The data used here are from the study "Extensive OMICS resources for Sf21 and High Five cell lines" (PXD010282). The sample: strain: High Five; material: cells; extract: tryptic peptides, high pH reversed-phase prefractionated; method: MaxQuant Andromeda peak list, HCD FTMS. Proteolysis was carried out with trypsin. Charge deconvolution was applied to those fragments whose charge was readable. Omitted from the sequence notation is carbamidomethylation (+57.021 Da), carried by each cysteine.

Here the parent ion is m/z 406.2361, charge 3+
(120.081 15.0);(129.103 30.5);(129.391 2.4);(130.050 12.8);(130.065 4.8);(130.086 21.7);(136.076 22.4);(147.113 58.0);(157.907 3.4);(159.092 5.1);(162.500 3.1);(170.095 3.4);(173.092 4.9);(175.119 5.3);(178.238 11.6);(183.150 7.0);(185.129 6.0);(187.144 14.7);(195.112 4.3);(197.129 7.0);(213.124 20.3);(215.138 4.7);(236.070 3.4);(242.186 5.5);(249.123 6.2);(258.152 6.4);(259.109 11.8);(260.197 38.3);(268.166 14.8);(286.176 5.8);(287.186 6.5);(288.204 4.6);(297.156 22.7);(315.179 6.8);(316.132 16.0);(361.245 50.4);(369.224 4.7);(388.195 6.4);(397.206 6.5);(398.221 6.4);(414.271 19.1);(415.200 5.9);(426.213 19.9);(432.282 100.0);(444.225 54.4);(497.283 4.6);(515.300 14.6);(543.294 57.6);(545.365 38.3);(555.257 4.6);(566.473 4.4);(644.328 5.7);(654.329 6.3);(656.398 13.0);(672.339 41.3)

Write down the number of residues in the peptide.
10 residues.

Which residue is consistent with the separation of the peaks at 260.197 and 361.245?
They sit 101.048 apart, and that matches threonine (T) (residue mass 101.048).

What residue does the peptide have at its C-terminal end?
That is lysine (K).

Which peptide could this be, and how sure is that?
{"KWEVELATLK": "near certain, 99%"}

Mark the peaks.
129.103 is y1-H2O, 130.086 is y1-NH3, 147.113 is y1, 159.092 is immonium W, 173.092 is internal AT, 185.129 is internal LA, 187.144 is internal TL-CO, 197.129 is internal TL-H2O, 215.138 is internal TL, 242.186 is y2-H2O, 260.197 is y2, 268.166 is internal LAT-H2O, 286.176 is internal LAT, 287.186 is a2, 315.179 is b2, 316.132 is internal WE, 361.245 is y3, 414.271 is y4-H2O, 415.200 is internal WEV, 426.213 is b3-H2O, 432.282 is y4, 444.225 is b3, 515.300 is a4, 543.294 is b4, 545.365 is y5, 654.329 is b5-H2O, 656.398 is y6-H2O, 672.339 is b5

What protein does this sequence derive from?
Homer protein homolog 2 isoform X1 (LOC118279157, A0A9R0DI12, Spodoptera frugiperda), residues 301 to 310; the same sequence is also encoded elsewhere (other genes: 2).

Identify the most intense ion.
mz=432.282; ion=y4; description=the last 4 residues (ATLK), charge 1+